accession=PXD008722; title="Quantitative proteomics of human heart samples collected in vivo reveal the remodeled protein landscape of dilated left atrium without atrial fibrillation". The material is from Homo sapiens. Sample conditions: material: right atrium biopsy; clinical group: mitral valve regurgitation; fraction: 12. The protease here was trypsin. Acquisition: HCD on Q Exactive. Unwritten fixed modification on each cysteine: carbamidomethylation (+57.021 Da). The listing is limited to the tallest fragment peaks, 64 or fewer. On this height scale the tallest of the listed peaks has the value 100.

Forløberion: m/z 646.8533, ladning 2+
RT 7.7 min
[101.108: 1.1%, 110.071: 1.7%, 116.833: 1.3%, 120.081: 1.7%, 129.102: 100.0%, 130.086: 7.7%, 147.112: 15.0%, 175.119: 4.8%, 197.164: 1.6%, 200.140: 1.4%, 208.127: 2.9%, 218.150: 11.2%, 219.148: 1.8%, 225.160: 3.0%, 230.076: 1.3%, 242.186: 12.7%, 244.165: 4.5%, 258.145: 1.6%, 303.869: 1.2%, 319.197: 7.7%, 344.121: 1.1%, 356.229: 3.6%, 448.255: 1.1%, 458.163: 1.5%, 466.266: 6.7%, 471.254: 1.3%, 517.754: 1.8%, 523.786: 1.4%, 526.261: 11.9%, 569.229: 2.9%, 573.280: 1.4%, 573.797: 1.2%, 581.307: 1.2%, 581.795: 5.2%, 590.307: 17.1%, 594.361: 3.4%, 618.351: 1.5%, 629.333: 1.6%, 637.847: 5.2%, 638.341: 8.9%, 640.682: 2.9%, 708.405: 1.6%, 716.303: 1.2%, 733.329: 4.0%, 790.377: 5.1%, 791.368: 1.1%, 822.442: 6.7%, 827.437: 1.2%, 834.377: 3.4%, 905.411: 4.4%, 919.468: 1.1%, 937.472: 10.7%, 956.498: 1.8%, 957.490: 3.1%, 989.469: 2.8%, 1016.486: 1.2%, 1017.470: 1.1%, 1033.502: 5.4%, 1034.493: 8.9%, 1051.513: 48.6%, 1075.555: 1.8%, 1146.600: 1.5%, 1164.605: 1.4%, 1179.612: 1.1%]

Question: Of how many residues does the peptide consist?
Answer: The peptide has 11 residues.

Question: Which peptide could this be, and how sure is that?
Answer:
1) LKNDNNKFTAK [99%]

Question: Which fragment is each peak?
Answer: 147.112 -> y1; 218.150 -> y2; 319.197 -> y3; 466.266 -> y4; 594.361 -> y5; 708.405 -> y6; 822.442 -> y7; 937.472 -> y8; 1051.513 -> y9; 526.261 -> y9^2+; 1179.612 -> y10; 590.307 -> y10^2+; 242.186 -> b2; 356.229 -> b3; 471.254 -> b4; 827.437 -> b7; 1075.555 -> b9; 1146.600 -> b10; 573.797 -> b10^2+; 129.102 -> y1-H2O; 130.086 -> y1-NH3; 200.140 -> y2-H2O; 448.255 -> y4-H2O; 919.468 -> y8-H2O; 1033.502 -> y9-H2O; 1034.493 -> y9-NH3; 517.754 -> y9-NH3^2+; 581.307 -> y10-H2O^2+; 581.795 -> y10-NH3^2+; 225.160 -> b2-NH3; 956.498 -> b8-H2O; 637.847 -> precursor-H2O^2+; 638.341 -> precursor-NH3^2+; 230.076 -> int. ND; 344.121 -> int. NDN; 458.163 -> int. NDNN; 101.108 -> K immonium; 120.081 -> F immonium

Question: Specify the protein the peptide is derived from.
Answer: AN1-type zinc finger protein 1 (ZFAND1, Q8TCF1), residues 202 to 212.

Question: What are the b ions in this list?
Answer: b2, b3, b4, b7, b9 and b10.

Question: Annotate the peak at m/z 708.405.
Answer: The peak at m/z 708.405 is y6: the last 6 residues (NKFTAK), charge 1+.